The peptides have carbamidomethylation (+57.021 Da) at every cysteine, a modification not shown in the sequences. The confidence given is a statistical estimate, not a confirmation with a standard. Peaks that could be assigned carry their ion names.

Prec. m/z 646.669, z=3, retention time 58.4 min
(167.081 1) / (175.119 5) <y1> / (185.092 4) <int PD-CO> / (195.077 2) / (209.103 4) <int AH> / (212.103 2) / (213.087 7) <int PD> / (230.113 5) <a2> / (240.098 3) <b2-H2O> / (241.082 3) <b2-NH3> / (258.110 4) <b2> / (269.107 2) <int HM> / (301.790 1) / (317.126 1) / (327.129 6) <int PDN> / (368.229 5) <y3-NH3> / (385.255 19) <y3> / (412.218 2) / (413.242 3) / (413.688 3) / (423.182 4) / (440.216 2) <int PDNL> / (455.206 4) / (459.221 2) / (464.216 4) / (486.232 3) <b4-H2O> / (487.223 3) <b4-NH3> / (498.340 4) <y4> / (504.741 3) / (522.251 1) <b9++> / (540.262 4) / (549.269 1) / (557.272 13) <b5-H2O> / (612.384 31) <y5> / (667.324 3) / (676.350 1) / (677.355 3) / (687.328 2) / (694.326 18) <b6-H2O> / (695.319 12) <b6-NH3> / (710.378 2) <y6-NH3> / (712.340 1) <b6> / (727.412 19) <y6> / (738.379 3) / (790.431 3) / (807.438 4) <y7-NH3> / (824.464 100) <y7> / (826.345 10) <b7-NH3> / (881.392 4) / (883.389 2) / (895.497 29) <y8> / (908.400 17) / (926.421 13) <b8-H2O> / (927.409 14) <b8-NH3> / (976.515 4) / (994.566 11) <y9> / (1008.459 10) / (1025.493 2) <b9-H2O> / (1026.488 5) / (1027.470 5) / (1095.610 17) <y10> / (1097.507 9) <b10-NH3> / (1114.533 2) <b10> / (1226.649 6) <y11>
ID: QEFVAHMTVAPDNLPLR
Confidence: near certain
Formula: C86H136N24O25S
Bonds covered: 11 of 16
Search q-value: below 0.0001
Species: Sordaria macrospora
Neutral mass: 1936.985 Da
Residues the ladder does not order: Q1-E2, F3-H6, P15-L16

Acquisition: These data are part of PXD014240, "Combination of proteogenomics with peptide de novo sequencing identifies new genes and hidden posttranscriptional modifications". The sample was prepared from Sordaria macrospora. Sample details: strain: R19027 (wild type); genotype: wild type; genome: PRJNA391581; material: mycelium; time: 7 days; medium: BMM liquid medium; method: trypsin digestion, pH 8. Proteins were subjected to digestion with trypsin.